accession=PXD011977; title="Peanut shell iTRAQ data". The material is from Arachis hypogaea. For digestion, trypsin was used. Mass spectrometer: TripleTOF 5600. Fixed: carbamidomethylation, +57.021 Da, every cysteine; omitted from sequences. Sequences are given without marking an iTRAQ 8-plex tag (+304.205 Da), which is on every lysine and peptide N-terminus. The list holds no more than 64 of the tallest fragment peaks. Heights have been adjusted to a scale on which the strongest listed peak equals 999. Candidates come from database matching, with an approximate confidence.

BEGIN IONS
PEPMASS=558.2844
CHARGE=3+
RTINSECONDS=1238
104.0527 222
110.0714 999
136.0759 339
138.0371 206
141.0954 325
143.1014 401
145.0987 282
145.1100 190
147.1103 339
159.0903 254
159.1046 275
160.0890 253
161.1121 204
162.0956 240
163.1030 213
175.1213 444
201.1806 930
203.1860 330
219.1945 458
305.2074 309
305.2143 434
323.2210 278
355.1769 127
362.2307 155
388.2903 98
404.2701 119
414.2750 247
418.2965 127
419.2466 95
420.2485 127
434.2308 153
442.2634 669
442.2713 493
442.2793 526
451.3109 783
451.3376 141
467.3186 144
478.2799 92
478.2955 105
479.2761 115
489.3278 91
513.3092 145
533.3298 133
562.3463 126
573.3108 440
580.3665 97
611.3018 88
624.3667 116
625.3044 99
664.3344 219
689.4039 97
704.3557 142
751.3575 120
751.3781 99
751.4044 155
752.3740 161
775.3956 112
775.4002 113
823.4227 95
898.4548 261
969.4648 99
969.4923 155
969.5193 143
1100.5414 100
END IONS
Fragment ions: [(110.0714, "Imm-H"), (442.2713, "b1"), (175.1213, "y1"), (573.3108, "b2"), (305.2143, "whole tag"), (898.4548, "y8"), (414.2750, "a1"), (104.0527, "Imm-M"), (664.3344, "y6"), (969.4923, "y9"), (704.3557, "b3"), (775.3956, "b4"), (1100.5414, "y10"), (751.3781, "y7"), (478.2799, "y4")]
Peptide call: HMMAFSGEVGFR
Certainty: 0.99
Next best: none
Elemental formula: C67[13C]7H113N20[15N]O19S2; Share of listed intensity explained: 28%; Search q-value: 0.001; Neutral mass: 1671.831 Da